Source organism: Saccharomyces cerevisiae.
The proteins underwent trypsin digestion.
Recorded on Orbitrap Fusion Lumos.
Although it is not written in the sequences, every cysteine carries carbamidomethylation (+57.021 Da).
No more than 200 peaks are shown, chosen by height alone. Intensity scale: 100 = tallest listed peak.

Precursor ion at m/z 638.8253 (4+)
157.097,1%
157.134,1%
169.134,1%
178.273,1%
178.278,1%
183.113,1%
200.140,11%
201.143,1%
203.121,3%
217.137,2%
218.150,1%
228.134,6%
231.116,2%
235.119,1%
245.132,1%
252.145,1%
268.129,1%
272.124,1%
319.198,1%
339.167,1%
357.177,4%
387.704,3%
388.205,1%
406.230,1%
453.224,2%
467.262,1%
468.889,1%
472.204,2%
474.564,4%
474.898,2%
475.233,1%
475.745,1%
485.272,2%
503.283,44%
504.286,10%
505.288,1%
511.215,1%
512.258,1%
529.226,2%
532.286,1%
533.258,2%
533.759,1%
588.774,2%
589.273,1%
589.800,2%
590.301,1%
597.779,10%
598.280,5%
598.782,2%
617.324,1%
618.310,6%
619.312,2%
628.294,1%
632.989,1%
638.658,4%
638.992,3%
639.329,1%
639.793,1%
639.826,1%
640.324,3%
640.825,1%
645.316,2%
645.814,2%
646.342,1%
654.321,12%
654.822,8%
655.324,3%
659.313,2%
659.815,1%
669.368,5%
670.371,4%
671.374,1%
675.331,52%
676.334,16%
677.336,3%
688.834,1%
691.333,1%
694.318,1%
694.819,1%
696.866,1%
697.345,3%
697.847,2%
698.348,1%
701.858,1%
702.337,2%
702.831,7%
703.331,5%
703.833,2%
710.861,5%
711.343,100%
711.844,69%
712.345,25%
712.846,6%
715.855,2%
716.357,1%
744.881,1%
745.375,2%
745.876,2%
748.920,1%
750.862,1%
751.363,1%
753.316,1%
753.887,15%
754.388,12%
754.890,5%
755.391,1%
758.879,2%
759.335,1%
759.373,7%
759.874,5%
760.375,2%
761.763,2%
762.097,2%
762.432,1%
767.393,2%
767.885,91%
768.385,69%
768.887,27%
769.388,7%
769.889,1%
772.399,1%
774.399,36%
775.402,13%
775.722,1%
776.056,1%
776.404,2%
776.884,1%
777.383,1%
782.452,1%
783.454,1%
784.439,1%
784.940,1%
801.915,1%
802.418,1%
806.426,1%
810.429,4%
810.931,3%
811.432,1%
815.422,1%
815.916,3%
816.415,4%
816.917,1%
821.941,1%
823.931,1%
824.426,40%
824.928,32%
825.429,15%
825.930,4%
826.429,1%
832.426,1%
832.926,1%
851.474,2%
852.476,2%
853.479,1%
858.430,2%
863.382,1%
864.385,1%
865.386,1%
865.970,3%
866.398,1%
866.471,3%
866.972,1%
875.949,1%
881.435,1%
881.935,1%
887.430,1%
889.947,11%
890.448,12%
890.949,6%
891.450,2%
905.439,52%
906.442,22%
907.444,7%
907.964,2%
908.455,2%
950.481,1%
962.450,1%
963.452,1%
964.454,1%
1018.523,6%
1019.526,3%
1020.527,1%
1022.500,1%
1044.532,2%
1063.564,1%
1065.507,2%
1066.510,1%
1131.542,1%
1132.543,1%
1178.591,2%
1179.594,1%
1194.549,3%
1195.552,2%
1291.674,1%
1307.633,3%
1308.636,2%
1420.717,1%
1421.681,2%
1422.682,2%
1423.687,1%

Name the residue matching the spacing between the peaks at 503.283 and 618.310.
Here the gap is 115.027, a match for aspartate (D) with its residue mass of 115.027.

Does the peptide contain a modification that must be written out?
Yes. Modification entry: deamidation on N4.

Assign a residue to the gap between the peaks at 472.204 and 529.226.
The spacing of 57.022 matches glycine (G), whose residue mass is 57.021.

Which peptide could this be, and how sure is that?
NLEN(deam)GSHLRGDINILMVGDPSTAK (confidence 98%)

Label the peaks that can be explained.
218.150 -> y2+; 319.198 -> y3+; 406.230 -> y4+; 503.283 -> y5+; 252.145 -> y5++; 618.310 -> y6+; 675.331 -> y7+; 774.399 -> y8+; 387.704 -> y8++; 905.439 -> y9+; 453.224 -> y9++; 1018.523 -> y10+; 646.342 -> y18+++; 775.722 -> y22+++; 228.134 -> b2+; 357.177 -> b3+; 472.204 -> b4+; 529.226 -> b5+; 753.316 -> b7+; 1022.500 -> b9+; 1194.549 -> b11+; 597.779 -> b11++; 1307.633 -> b12+; 654.321 -> b12++; 1421.681 -> b13+; 711.343 -> b13++; 474.564 -> b13+++; 767.885 -> b14++; 512.258 -> b14+++; 824.426 -> b15++; 889.947 -> b16++; 485.272 -> y5-H2O+; 887.430 -> y9-H2O+; 339.167 -> b3-H2O+; 511.215 -> b5-H2O+; 588.774 -> b11-H2O++; 645.316 -> b12-H2O++; 702.337 -> b13-H2O++; 702.831 -> b13-NH3++; 758.879 -> b14-H2O++; 759.373 -> b14-NH3++; 815.422 -> b15-H2O++; 815.916 -> b15-NH3++; 881.435 -> b16-NH3++; 200.140 -> a2+; 157.097 -> internal VG; 203.121 -> internal MV-CO; 217.137 -> internal LM-CO; 231.116 -> internal MV; 245.132 -> internal LM; 272.124 -> internal VGD; 201.143 -> a2+ iso1; 388.205 -> y8++ iso1; 474.898 -> b13+++ iso1; 475.233 -> b13+++ iso2; 504.286 -> y5+ iso1; 505.288 -> y5+ iso2; 589.273 -> b11-H2O++ iso1; 598.280 -> b11++ iso1; 598.782 -> b11++ iso2; 619.312 -> y6+ iso1; 645.814 -> b12-H2O++ iso1; 654.822 -> b12++ iso1; 655.324 -> b12++ iso2; 676.334 -> y7+ iso1; 677.336 -> y7+ iso2; 703.331 -> b13-NH3++ iso1; 703.833 -> b13-NH3++ iso2; 711.844 -> b13++ iso1; 712.345 -> b13++ iso2; 712.846 -> b13++ iso3; 759.874 -> b14-NH3++ iso1; 760.375 -> b14-NH3++ iso2; 768.385 -> b14++ iso1; 768.887 -> b14++ iso2; 769.388 -> b14++ iso3; 775.402 -> y8+ iso1; 776.056 -> y22+++ iso1; 776.404 -> y8+ iso2; 816.415 -> b15-NH3++ iso1; 816.917 -> b15-NH3++ iso2; 824.928 -> b15++ iso1; 825.429 -> b15++ iso2; 825.930 -> b15++ iso3; 881.935 -> b16-NH3++ iso1; 890.448 -> b16++ iso1; 890.949 -> b16++ iso2; 891.450 -> b16++ iso3; 906.442 -> y9+ iso1; 907.444 -> y9+ iso2; 1019.526 -> y10+ iso1; 1020.527 -> y10+ iso2; 1195.552 -> b11+ iso1; 1308.636 -> b12+ iso1; 1422.682 -> b13+ iso1; 1423.687 -> b13+ iso2

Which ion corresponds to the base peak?
m/z 711.343 is identified as b13++, representing the first 13 residues (NLENGSHLRGDIN), charge 2+.

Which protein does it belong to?
DNA replication licensing factor MCM3 (MCM3, P24279), residues 392 to 415.

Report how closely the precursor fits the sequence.
The deviation from the calculated m/z of 638.8248 is +0.8 ppm.

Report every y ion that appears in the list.
y2, y3, y4, y5, y6, y7, y8, y9, y10, y18 and y22.